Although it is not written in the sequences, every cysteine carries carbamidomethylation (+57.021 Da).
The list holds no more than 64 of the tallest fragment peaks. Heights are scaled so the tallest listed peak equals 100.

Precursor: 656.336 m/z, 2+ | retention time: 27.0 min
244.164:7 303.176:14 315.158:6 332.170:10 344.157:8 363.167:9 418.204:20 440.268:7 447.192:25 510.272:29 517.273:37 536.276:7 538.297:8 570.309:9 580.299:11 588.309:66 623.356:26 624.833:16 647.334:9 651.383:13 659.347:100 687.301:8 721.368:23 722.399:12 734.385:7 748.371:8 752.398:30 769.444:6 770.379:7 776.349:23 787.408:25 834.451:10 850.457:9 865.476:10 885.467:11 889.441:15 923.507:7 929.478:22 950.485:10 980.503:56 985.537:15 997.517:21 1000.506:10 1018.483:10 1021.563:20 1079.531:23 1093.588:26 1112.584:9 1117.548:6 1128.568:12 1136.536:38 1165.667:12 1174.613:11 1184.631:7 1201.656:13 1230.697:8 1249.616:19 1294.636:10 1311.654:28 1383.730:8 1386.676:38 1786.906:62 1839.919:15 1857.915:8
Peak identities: y5-H2O(2+) (303.176); b3 (332.170); b4 (447.192); y4 (510.272); y9-H2O(2+) (538.297); y5 (623.356); parent-H2O(2+) (647.334); y6-H2O (734.385); y6 (752.398); y7 (865.476); y8 (980.503); y9 (1093.588)
Putative IDs:
* M[Oxidation]ALDIEIATYR (99%)
Matched intensity: 21%
Bond coverage: 6 of 10
Measured neutral mass: 1310.657 Da
Residues whose order the peaks leave open: M1-A2, A8-R11

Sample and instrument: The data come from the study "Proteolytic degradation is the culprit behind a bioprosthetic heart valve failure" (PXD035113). Species sampled: Homo sapiens. The peptides come from proteins digested with trypsin. The instrument was maXis.